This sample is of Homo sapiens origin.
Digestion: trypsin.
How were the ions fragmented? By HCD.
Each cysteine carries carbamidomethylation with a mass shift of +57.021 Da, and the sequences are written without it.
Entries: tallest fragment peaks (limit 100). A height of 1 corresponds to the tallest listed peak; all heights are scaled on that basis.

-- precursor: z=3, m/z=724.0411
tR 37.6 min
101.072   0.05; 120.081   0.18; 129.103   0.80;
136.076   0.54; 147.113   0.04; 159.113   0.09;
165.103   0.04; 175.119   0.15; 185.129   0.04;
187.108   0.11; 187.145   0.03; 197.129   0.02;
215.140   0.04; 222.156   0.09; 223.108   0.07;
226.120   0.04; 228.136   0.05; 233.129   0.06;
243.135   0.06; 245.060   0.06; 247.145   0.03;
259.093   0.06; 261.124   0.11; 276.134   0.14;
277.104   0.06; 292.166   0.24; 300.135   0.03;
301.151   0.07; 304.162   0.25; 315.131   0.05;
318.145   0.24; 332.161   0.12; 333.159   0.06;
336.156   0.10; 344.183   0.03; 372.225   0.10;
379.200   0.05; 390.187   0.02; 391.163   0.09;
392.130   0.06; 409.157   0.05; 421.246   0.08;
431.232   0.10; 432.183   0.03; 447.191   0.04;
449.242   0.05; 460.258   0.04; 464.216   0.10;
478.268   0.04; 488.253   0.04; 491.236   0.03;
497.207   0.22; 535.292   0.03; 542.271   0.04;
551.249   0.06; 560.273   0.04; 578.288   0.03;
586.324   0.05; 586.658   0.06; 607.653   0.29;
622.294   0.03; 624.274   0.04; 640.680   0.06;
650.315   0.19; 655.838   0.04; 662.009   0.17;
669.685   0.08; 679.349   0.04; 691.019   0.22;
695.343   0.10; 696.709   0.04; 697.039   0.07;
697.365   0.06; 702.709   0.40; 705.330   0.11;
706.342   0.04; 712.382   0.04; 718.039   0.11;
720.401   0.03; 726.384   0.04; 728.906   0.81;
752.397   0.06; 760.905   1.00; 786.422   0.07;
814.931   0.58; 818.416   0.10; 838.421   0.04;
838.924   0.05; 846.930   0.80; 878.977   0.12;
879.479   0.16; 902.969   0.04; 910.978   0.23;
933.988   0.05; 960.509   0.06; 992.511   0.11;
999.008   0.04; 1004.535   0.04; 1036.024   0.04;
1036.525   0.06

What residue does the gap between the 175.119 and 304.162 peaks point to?
The match is glutamate (E): gap 129.043, residue mass 129.043.

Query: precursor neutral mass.
Neutral mass = 3 × (m/z − 1.00728) = 2169.101 Da.

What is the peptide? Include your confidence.
VSYKGDPIVQHRPM(ox)LEER
How sure: high, 99%
Runners-up: nothing close

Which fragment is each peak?
175.119 -> y1; 304.162 -> y2; 542.271 -> y8 2+; 655.838 -> y10 2+; 712.382 -> y11 2+; 760.905 -> y12 2+; 818.416 -> y13 2+; 846.930 -> y14 2+; 910.978 -> y15 2+; 607.653 -> y15 3+; 992.511 -> y16 2+; 662.009 -> y16 3+; 1036.024 -> y17 2+; 691.019 -> y17 3+; 187.108 -> b2; 478.268 -> b4; 535.292 -> b5; 650.315 -> b6; 933.988 -> b16 2+; 726.384 -> y6-CH4SO; 728.906 -> y12-CH4SO 2+; 752.397 -> y12-NH3 2+; 786.422 -> y13-CH4SO 2+; 814.931 -> y14-CH4SO 2+; 838.421 -> y14-NH3 2+; 878.977 -> y15-CH4SO 2+; 960.509 -> y16-CH4SO 2+; 332.161 -> b3-H2O; 460.258 -> b4-H2O; 159.113 -> a2; 702.709 -> p-CH4SO 3+; 718.039 -> p-H2O 3+; 301.151 -> int. KGD; 379.200 -> int. SYK; 464.216 -> int. YKGD; 101.072 -> imm Q; 136.076 -> imm Y; 838.924 -> y14-NH3 2+ 13C; 879.479 -> y15-CH4SO 2+ 13C; 1036.525 -> y17 2+ 13C